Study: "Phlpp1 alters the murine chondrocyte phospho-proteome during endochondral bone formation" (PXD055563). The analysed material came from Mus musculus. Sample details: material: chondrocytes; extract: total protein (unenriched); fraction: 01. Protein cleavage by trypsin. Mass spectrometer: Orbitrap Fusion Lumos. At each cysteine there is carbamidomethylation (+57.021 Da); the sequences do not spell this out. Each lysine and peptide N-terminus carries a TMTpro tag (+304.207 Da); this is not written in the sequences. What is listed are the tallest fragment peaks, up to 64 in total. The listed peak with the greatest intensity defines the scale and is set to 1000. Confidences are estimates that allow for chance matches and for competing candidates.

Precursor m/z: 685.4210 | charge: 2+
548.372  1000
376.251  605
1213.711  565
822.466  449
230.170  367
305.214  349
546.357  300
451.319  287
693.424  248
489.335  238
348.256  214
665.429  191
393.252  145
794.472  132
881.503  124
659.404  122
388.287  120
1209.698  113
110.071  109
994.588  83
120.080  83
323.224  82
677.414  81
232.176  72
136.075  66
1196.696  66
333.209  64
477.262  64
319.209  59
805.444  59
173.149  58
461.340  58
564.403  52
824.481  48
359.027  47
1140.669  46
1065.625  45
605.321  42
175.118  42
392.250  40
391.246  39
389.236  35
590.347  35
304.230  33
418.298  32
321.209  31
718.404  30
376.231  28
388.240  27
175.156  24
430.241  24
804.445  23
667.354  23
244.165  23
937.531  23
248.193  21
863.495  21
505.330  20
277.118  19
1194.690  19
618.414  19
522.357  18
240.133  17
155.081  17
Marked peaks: 120.080 is imm. F, 277.118 is int FE, 305.214 is intact tag, 348.256 is a1, 376.251 is b1, 451.319 is y1, 461.340 is a2, 489.335 is b2, 546.357 is b3, 548.372 is y2, 659.404 is y3-H2O, 665.429 is a4, 677.414 is y3, 693.424 is b4, 794.472 is a5, 822.466 is b5, 824.481 is y4, 863.495 is y5-H2O, 881.503 is y5, 994.588 is y6
ID: ALGFEPK
Assignment confidence: 0.99
Modifications: only the fixed ones
Molecular formula: C52[13C]14H106N10[15N]4O16
Monoisotopic mass: 1368.8262 Da
Backbone bonds with an ion: 6 of 6
Observed mass: 1368.827 Da
Residues the ladder does not order: none